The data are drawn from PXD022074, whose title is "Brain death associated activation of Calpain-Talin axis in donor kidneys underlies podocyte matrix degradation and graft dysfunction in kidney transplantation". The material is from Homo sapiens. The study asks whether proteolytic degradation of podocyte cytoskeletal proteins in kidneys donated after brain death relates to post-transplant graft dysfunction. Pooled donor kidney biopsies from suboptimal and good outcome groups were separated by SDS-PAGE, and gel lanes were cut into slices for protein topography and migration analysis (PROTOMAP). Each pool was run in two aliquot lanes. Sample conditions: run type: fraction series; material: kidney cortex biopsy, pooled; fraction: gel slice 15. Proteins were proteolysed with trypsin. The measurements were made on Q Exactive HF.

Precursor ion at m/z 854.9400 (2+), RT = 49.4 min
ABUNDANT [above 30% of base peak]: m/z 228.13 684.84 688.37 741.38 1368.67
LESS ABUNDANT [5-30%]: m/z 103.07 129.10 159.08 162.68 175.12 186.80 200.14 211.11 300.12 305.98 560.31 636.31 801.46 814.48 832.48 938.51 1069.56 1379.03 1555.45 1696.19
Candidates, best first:
1. LNLPSDMHIQGLQSR [confident]
Precursor error: -4.2 ppm; Intensity explained: 78%; Backbone bonds with an ion: 9 of 14; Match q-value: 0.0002; Source protein: Carbonic anhydrase 12 (CA12, O43570)
Annotation: 175.12 y1, 200.14 a2, 211.11 b2-NH3, 228.13 b2, 300.12 internal PSD, 560.31 y5, 636.31 y11²⁺, 684.84 y12²⁺, 688.37 y6, 741.38 y13²⁺, 801.46 y7, 938.51 y8, 1069.56 y9, 1368.67 y12